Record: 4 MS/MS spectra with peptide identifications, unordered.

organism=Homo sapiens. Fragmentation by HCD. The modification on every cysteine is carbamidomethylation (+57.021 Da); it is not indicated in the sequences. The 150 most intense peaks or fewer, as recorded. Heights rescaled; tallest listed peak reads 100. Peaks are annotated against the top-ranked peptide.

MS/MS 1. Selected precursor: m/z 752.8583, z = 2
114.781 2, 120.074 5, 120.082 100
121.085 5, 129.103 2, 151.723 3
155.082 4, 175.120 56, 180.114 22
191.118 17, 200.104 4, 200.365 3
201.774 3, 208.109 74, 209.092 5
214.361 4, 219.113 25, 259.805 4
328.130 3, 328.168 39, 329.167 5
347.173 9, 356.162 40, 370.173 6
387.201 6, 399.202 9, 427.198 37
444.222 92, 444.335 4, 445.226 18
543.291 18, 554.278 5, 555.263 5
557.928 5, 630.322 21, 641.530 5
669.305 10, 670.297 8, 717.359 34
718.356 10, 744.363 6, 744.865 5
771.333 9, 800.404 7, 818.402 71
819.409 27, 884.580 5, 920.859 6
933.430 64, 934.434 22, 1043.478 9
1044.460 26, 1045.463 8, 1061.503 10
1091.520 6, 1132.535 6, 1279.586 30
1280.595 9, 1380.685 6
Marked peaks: y1 +R = 175.120, y3 +PD = 387.201, y5 +VG = 543.291, y6 +S = 630.322, y7 +S = 717.359, y8 +T = 818.402, y9 +D = 933.430, y11 +AQ = 1132.535, y12 +F = 1279.586, b4 = 444.222, b10 = 1061.503, y3-NH3 = 370.173, y8-H2O = 800.404, b2-H2O = 208.109, b2-NH3 = 209.092, b3-NH3 = 356.162, b4-NH3 = 427.198, b5-H2O = 554.278, b5-NH3 = 555.263, b6-H2O = 669.305, b6-NH3 = 670.297, b7-NH3 = 771.333, b10-H2O = 1043.478, b10-NH3 = 1044.460, internal GP = 155.082, internal FA-CO = 191.118, internal AQ = 200.104, internal FA = 219.113, internal FAQ = 347.173, immonium F = 120.082, immonium F 13C = 121.085, b4 13C = 445.226, y7 13C = 718.356, y8 13C = 819.409, y9 13C = 934.434, b10-NH3 13C = 1045.463, y12 13C = 1280.595
Top candidate: QPFAQDTSSVGPDR (almost certain)
Calculated monoisotopic mass: 1503.6954 Da
Precursor error: +4.4 ppm
Observed mass: 1503.702 Da
Residues whose order the peaks leave open: Q1-P2, P12-D13

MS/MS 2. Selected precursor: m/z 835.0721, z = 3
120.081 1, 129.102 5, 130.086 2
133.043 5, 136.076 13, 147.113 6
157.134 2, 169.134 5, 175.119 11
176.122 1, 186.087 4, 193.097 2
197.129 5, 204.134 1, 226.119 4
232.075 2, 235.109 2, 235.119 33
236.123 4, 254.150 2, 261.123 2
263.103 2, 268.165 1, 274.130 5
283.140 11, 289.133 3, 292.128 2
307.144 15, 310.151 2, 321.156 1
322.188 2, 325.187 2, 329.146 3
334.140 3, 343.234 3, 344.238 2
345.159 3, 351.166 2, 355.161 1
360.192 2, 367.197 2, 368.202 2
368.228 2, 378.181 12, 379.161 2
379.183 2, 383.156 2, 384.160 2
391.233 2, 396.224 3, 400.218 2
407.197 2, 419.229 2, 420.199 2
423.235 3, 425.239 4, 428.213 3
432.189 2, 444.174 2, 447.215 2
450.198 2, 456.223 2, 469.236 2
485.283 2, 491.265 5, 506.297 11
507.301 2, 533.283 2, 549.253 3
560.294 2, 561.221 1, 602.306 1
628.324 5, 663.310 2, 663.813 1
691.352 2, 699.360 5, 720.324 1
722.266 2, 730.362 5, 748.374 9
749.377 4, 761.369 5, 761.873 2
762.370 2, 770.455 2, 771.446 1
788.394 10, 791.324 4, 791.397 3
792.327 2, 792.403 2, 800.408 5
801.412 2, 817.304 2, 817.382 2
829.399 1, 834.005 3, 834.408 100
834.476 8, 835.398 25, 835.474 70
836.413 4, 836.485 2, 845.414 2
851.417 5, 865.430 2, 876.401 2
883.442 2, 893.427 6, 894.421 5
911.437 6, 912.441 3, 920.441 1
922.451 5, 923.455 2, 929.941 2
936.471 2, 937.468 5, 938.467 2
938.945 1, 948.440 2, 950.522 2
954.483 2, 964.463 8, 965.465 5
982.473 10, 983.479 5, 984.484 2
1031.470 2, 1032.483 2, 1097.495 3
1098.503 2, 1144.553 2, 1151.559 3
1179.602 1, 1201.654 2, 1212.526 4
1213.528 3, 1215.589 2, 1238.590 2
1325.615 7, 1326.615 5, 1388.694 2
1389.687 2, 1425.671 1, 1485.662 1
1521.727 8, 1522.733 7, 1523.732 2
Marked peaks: y1 +K = 147.113, y2 +C = 307.144, y3 +A = 378.181, y4 +I = 491.265, y5 +H = 628.324, y6 +A = 699.360, y7 +T = 800.408, y8 +H = 937.468, y8^2+ = 469.236, y9 +C = 1097.495, y9^2+ = 549.253, y10 +D = 1212.526, y11 +L = 1325.615, y11^2+ = 663.310, y13 +PV = 1521.727, y13^2+ = 761.369, b2 +HP = 235.119, b4 +GQ = 420.199, b5 +I = 533.283, b7 +SA = 691.352, b8 +G = 748.374, b9 +Y = 911.437, b9^2+ = 456.223, b10 +A = 982.473, y1-H2O = 129.102, y1-NH3 = 130.086, y2-H2O = 289.133, y8-NH3 = 920.441, b3-H2O = 274.130, b6-H2O = 602.306, b8-H2O = 730.362, b9-H2O = 893.427, b9-H2O^2+ = 447.215, b10-H2O = 964.463, b14-H2O = 1388.694, b14-NH3 = 1389.687, a9 = 883.442, a10 = 954.483, parent-NH3^3+ = 829.399, internal PV-CO = 169.134, internal GQ = 186.087, internal PV = 197.129, internal AC = 232.075, internal YA = 235.109, internal APV = 268.165, internal PGQ = 283.140, internal AGY = 292.128, internal HTA = 310.151, internal AHI = 322.188, internal IAC = 345.159, internal SAGY = 379.161, internal PGQI = 396.224, internal QISA = 400.218, internal TAHI = 423.235, internal PVLD = 425.239, immonium C(cam) = 133.043, immonium Y = 136.076, b2 13C = 236.123, y3 13C = 379.183, y11^2+ 13C = 663.813, b8 13C = 749.377, y13^2+ 13C = 761.873, y13^2+ 13C2 = 762.370, y7 13C = 801.412, b9 13C = 912.441, y8 13C = 938.467, b10-H2O 13C = 965.465, b10 13C = 983.479, b10 13C2 = 984.484, y9 13C = 1098.503, y10 13C = 1213.528, y11 13C = 1326.615, y13 13C = 1522.733, y13 13C2 = 1523.732
Top candidate: HPGQISAGYAPVLDCHTAHIACK (almost certain)
Calculated monoisotopic mass: 2502.1896 Da
Precursor error: +1.9 ppm
Observed mass: 2502.194 Da
Residues whose order the peaks leave open: H1-P2, G3-Q4, S6-A7, P11-V12

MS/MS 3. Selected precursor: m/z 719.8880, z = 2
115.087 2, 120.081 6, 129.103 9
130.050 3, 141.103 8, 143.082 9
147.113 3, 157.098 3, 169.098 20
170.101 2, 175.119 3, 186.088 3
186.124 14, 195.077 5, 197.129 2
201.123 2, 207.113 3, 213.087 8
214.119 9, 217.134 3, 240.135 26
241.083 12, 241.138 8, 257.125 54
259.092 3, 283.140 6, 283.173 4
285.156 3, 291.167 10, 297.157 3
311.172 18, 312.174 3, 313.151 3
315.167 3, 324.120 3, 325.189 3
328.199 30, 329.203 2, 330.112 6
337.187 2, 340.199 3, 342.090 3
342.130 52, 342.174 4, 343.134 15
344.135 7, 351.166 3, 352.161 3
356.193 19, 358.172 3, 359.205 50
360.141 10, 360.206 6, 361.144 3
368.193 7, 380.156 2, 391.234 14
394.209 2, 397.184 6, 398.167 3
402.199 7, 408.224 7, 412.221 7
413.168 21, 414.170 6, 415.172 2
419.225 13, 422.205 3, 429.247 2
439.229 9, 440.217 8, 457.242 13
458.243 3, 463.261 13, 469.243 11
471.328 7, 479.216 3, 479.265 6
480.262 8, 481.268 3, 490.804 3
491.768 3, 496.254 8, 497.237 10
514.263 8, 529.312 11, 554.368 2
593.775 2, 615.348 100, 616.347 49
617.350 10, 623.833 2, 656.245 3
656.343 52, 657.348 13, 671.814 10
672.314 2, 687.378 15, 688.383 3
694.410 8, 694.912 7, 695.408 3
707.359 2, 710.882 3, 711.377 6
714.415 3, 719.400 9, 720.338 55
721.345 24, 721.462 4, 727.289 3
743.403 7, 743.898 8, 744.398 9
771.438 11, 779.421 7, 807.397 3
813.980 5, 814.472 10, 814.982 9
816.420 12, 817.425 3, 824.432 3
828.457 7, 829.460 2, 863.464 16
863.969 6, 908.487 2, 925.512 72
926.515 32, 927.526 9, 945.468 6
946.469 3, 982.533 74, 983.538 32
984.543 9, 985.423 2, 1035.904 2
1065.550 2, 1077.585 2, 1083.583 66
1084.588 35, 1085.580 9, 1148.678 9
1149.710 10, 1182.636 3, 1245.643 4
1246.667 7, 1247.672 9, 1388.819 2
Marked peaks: y1 +K = 147.113, y3 +GS = 291.167, y4 +Q = 419.225, y6 +PV = 615.348, y7 +V = 714.415, y8 +G = 771.438, y9 +G = 828.457, y10 +P = 925.512, y10^2+ = 463.261, y11 +G = 982.533, y11^2+ = 491.768, y12 +T = 1083.583, b2 +AA = 143.082, b3 +N = 257.125, b4 +V = 356.193, b5 +T = 457.242, b6 +G = 514.263, b10 = 824.432, y1-H2O = 129.103, y4-NH3 = 402.199, y10-NH3 = 908.487, b5-H2O = 439.229, b5-NH3 = 440.217, b6-H2O = 496.254, b6-NH3 = 497.237, b10-NH3 = 807.397, a2 = 115.087, a4 = 328.199, a5 = 429.247, parent-H2O^2+ = 710.882, parent-NH3^2+ = 711.377, internal GV = 157.098, internal AN = 186.088, internal NV-CO = 186.124, internal VP = 197.129, internal VT = 201.123, internal NV = 214.119, internal ANV = 285.156, internal NVT-H2O = 297.157, internal PGGV = 311.172, internal TGPG = 313.151, internal NVT = 315.167, internal PVQ = 325.189, internal PGGVP = 408.224, internal PVQGS = 469.243, internal PGGV 13C = 312.174, a4 13C = 329.203, b5 13C = 458.243, y6 13C = 616.347, y6 13C2 = 617.350, y9 13C = 829.460, y10 13C = 926.515, y10 13C2 = 927.526, y11 13C = 983.538, y11 13C2 = 984.543, y12 13C = 1084.588
Top candidate: AANVTGPGGVPVQGSK (almost certain)
Calculated monoisotopic mass: 1437.7576 Da
Precursor error: +2.7 ppm
Observed mass: 1437.761 Da
Residues whose order the peaks leave open: P11-V12, G14-S15

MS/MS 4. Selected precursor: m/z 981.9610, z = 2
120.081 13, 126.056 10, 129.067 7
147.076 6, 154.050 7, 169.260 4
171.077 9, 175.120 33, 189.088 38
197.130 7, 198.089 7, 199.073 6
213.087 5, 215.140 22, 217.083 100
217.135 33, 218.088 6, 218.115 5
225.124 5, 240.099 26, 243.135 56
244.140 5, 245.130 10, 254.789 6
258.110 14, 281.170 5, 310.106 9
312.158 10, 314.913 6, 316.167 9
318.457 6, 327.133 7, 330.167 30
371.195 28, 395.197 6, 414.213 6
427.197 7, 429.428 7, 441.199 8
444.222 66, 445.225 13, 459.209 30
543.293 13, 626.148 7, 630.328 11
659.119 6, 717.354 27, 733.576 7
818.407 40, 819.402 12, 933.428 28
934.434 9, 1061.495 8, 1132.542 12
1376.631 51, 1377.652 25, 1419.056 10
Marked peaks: y1 +R = 175.120, y4 +GPD = 444.222, y5 +V = 543.293, y6 +S = 630.328, y7 +S = 717.354, y8 +T = 818.407, y9 +D = 933.428, y10 +Q = 1061.495, y11 +A = 1132.542, y13 +PF = 1376.631, b2 +SE = 217.083, b3 +L = 330.167, b4 +E = 459.209, y4-NH3 = 427.197, b2-H2O = 199.073, b3-H2O = 312.158, b4-H2O = 441.199, a2 = 189.088, internal PD = 213.087, internal EL-CO = 215.140, internal PF-CO = 217.135, internal EL-H2O = 225.124, internal EQ-H2O = 240.099, internal EL = 243.135, internal PF = 245.130, internal EQ = 258.110, internal PFA = 316.167, internal LEQ = 371.195, immonium F = 120.081, b2 13C = 218.088, internal EL 13C = 244.140, y4 13C = 445.225, y9 13C = 934.434
Top candidate: SELEQPFAQDTSSVGPDR (almost certain)
Calculated monoisotopic mass: 1961.8967 Da
Precursor error: +5.5 ppm
Observed mass: 1961.907 Da
Residues whose order the peaks leave open: S1-E2, P6-F7, G15-D17